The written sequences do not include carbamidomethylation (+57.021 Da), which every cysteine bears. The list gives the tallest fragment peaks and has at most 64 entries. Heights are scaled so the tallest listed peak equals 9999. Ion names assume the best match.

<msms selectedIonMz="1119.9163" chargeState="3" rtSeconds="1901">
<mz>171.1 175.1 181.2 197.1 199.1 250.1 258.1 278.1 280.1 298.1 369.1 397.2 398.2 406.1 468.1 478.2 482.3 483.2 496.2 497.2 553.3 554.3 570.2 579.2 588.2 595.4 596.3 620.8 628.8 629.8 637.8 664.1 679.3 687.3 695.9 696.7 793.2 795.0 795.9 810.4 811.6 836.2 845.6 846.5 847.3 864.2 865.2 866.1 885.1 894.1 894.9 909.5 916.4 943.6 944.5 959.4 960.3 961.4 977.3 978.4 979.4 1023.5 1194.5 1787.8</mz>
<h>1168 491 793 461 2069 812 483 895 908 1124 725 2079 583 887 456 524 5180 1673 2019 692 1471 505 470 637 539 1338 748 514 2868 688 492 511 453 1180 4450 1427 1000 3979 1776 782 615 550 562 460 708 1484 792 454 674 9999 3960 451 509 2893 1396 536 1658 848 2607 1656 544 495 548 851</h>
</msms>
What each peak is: y1 +R 175.1, y4 +PPI 482.3, y5 +A 553.3, y7 +QE 810.4, y8 +V 909.5, y9 +N 1023.5, y11 +GN 1194.5, y13++ +PV 695.9, y15++ +PT 795.0, y16++ +T 845.6, y17++ +P 894.1, y18++ +V 943.6, b2 +NY 278.1, b3 +Q 406.1, b5 +EE 664.1, b6 +E 793.2, b6++ 397.2, b7 +A 864.2, b8 +L 977.3, b10++ +PT 588.2, b11++ +V 637.8, y17-H2O++ 885.1, b7-NH3 847.3, b8-H2O 959.4, b8-NH3 960.3, a2 250.1, y4 isotope 483.2, y5 isotope 554.3, b7 isotope 865.2, b8-NH3 isotope 961.4, b8 isotope 978.4
Leading candidate: NYQEEEALPTVVVVPTPTPVGNNVQEAPPIR (99%)
Mods: none
Calculated monoisotopic mass: 3356.7252 Da
Precursor error: +0.5 ppm
Matched intensity: 61%
Cleavages seen: 20 of 30
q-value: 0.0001
Protein match: Pre-mRNA-splicing regulator female-lethal(2)D (fl(2)d, Q9Y091)
Protein's organism: Drosophila melanogaster
Measured neutral mass: 3356.727 Da
Order not fixed by the main ion series: N1-Y2, P9-T10, P17-T18, P19-V20, G21-N22, Q25-E26, P28-I30

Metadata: The study covers Drosophila melanogaster and Homo sapiens. The sample: strain: S2. The proteins underwent trypsin digestion. Acquired on Orbitrap Fusion. Fragment tolerance: 0.5 m/z.